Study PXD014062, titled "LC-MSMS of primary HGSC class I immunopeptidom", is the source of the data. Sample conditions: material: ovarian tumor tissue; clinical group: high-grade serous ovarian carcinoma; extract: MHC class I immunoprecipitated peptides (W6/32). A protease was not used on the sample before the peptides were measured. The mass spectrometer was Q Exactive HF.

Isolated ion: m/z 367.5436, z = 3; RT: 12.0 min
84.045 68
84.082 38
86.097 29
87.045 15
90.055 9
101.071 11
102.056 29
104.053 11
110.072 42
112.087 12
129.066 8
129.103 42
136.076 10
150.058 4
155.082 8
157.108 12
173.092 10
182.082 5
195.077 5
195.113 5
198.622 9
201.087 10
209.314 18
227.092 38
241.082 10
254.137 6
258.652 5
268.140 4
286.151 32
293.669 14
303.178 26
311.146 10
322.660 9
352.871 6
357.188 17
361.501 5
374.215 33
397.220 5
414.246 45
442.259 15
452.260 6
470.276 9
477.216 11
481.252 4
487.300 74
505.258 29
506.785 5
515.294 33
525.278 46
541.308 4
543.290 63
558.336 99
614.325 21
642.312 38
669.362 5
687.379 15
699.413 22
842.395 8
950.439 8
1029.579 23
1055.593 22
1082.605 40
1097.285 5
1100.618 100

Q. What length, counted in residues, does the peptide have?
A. 9 residues.

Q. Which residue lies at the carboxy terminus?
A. Alanine, written A.

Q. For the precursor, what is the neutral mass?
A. 1099.609 Da; that is (m/z − 1.00728) times 3.

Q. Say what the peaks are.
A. 84.045 is imm E-H2O, 84.082 is imm K-NH3, 86.097 is imm L/I, 90.055 is y1, 101.071 is imm Q, 102.056 is imm E, 112.087 is imm R-NH3, 198.622 is b3-H2O++, 201.087 is y2-NH3, 268.140 is b2-H2O, 286.151 is b2, 357.188 is y3-NH3, 374.215 is y3, 397.220 is b3-NH3, 414.246 is b3, 442.259 is b7++, 470.276 is y4-NH3, 487.300 is y4, 515.294 is a4, 525.278 is b4-H2O, 541.308 is y5-NH3, 543.290 is b4, 558.336 is y5, 614.325 is b5, 669.362 is y6-H2O, 687.379 is y6, 1100.618 is p

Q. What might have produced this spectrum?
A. REKEALRQA
How sure: 99%

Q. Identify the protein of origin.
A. Afadin (AFDN, P55196), residues 172 to 180.

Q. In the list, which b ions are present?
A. b2, b3, b4, b5 and b7.

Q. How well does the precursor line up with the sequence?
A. The mass error is -0.8 ppm, as the calculated m/z is 367.5439.

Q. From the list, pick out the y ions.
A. y1, y3, y4, y5 and y6.